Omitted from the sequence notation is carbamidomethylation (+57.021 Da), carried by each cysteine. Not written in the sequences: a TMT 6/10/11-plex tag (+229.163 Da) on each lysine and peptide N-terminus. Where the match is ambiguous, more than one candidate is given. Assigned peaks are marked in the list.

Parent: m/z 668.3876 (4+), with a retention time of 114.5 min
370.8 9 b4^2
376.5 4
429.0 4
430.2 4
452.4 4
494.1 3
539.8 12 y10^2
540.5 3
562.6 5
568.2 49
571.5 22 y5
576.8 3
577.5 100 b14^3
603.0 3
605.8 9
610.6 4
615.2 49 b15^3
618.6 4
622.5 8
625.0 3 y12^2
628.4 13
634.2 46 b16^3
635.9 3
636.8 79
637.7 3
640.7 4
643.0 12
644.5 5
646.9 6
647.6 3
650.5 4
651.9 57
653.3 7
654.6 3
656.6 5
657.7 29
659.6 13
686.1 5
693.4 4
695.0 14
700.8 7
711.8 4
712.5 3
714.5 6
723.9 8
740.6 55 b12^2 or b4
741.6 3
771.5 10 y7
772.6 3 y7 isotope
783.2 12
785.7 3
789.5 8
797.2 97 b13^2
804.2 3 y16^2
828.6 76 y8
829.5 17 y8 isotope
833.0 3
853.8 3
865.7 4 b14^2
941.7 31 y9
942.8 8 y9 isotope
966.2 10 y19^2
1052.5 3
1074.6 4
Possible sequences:
- QRPEPQVTGTVGLHLGVTPSVIR	90%
Chemical formula: C115[13C]4H201N34[15N]O34; Calculated monoisotopic mass: 2669.5180 Da; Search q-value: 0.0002; Protein: Tripeptidyl-peptidase 1 (TPP1, O14773); Residues: 184-206; Organism: Homo sapiens; Measured neutral mass: 2669.521 Da; Residues whose order the peaks leave open: Q1-E4, P5-V7, T8-V11, G12-L13, V17-T18, P19-R23

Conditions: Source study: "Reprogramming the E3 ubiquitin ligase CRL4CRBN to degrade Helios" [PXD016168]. Species: Homo sapiens. enzyme=trypsin. The measurements used Orbitrap Fusion Lumos as the mass spectrometer and CID for fragmentation. Low-resolution MS/MS; allow 0.5 m/z on fragment masses.